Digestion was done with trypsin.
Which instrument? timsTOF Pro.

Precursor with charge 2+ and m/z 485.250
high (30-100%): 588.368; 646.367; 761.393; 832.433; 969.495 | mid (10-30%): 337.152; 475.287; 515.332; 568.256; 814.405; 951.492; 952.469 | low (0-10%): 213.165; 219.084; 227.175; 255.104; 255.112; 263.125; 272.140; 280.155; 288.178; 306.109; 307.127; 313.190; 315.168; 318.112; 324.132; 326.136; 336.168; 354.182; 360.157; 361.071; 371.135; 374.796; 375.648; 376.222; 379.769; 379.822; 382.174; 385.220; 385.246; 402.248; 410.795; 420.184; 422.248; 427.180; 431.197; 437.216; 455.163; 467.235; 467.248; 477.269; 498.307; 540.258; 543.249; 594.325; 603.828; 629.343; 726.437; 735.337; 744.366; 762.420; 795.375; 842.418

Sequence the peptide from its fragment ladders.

For precursor m/z 485.250 and charge 2+: neutral mass 968.485 Da.

Reading from the C-terminal end, the y series starts at water plus a proton (19.018):
y? 402.248: +383.230 = residues left unassigned
y? 515.332: +113.084 = L/I
y? 646.367: +131.035 = M
y? 761.393: +115.026 = D
y? 832.433: +71.040 = A
Beyond the last y ion, up to the whole peptide (MH+): 137.06 = H

b ladder, starting at 1.007 for a proton, read from the N-terminus:
b? 324.132: +323.125 = a gap (could be H + W, in either order)
b? 455.163: +131.031 = M
b? 568.256: +113.093 = L/I
b? 795.375: +227.119 = a gap (could be A + R, or L/I + N, or Q + V, in either order)
Remaining mass between the last b ion and MH+ - H2O: 156.11 = R

Partial sequence: HADML[227.119]R. L is written for L/I.

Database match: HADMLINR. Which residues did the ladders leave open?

IN accounts for the 227.119 gap (calc. 227.127).
The peptide's calculated mass is 968.486 Da.

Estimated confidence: high, 99%
Assigned peaks:
m/z 402.25: y3 +INR
m/z 515.33: y4 +L
m/z 646.37: y5 +M
m/z 761.39: y6 +D
m/z 832.43: y7 +A
m/z 324.13: b3 +HAD
m/z 455.16: b4 +M
m/z 568.26: b5 +L
m/z 795.38: b7 +IN
m/z 272.14: y2-NH3
m/z 385.22: y3-NH3
m/z 498.31: y4-NH3
m/z 629.34: y5-NH3
m/z 744.37: y6-NH3
m/z 219.08: b4-H2O(2+)
m/z 540.26: a5
m/z 969.50: precursor
m/z 227.18: internal LI
m/z 318.11: internal ADM
m/z 360.16: internal DML
m/z 431.20: internal ADML